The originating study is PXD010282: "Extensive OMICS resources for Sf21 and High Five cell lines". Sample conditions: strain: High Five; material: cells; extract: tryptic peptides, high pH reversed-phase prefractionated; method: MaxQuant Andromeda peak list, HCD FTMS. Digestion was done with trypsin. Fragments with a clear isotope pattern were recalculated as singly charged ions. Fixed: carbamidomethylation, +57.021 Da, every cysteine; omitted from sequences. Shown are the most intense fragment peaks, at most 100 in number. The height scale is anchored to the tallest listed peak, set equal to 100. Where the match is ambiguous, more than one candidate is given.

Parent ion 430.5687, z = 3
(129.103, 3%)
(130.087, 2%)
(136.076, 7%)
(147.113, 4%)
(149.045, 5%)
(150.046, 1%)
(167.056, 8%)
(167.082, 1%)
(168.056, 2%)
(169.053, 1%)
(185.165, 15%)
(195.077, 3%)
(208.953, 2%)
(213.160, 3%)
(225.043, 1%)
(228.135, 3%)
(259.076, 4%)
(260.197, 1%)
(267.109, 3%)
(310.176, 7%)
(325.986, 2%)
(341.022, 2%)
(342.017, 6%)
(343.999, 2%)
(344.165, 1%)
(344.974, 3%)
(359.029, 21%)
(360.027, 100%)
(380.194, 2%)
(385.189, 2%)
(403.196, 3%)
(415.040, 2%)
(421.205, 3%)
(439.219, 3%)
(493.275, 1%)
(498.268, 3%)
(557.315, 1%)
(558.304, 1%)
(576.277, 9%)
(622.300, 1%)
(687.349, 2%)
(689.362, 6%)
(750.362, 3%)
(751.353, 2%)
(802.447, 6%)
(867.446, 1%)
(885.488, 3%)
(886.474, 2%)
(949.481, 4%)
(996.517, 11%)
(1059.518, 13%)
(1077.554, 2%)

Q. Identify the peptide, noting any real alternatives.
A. LVQM(+15.99)ILHEYK, 99%

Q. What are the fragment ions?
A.
129.103 y(1)-H2O
130.087 y(1)-NH3
136.076 immonium Y
147.113 y(1)
185.165 a(2)
213.160 b(2)
310.176 y(2)
380.194 internal-LHE
421.205 y(3)-H2O
439.219 y(3)
493.275 internal-ILHE
576.277 y(4)
689.362 y(5)
802.447 y(6)
885.488 y(7)-CH4SO
949.481 y(7)

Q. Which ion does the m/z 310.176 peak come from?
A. Ion y(2) is the peak at m/z 310.176: the last 2 residues (YK), charge 1+.

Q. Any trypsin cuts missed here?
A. There are none.

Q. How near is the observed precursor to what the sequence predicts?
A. The calculated m/z comes out at 430.5689, for an error of -0.5 ppm.